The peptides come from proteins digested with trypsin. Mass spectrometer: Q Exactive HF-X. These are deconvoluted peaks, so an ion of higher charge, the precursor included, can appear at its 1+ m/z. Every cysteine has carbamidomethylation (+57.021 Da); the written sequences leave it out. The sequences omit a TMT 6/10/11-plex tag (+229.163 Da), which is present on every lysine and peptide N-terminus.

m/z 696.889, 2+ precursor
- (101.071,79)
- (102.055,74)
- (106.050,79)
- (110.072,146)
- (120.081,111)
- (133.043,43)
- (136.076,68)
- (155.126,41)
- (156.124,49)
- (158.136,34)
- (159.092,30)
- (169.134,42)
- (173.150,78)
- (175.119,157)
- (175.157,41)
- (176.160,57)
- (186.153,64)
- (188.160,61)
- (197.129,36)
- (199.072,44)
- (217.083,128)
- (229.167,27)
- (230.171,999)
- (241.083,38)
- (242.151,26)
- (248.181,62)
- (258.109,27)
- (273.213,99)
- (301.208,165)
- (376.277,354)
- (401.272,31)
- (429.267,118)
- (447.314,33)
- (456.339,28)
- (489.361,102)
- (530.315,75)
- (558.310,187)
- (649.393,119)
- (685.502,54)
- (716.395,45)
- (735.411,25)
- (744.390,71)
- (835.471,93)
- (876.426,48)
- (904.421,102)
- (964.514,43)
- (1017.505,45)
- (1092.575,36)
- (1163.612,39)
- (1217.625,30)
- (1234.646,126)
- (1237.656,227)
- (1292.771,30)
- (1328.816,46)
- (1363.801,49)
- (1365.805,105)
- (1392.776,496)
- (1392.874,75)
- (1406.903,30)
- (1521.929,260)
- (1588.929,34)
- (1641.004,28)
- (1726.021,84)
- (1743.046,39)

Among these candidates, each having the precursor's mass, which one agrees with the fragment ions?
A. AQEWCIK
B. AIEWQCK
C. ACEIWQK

Selected: A, AQEWCIK. b and y ions matched in the spectrum: 12 for A, 4 for B and 4 for C.

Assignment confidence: 99%
Annotated peaks:
101.071: immonium Q
102.055: immonium E
133.043: immonium C(cam)
159.092: immonium W
230.171: cleaved tag
273.213: a1+
301.208: b1+
376.277: y1+
401.272: a2+
429.267: b2+
489.361: y2+
530.315: a3+
558.310: b3+
649.393: y3+
716.395: a4+
744.390: b4+
835.471: y4+
876.426: a5+
904.421: b5+
964.514: y5+
1017.505: b6+
1092.575: y6+
1392.776: precursor+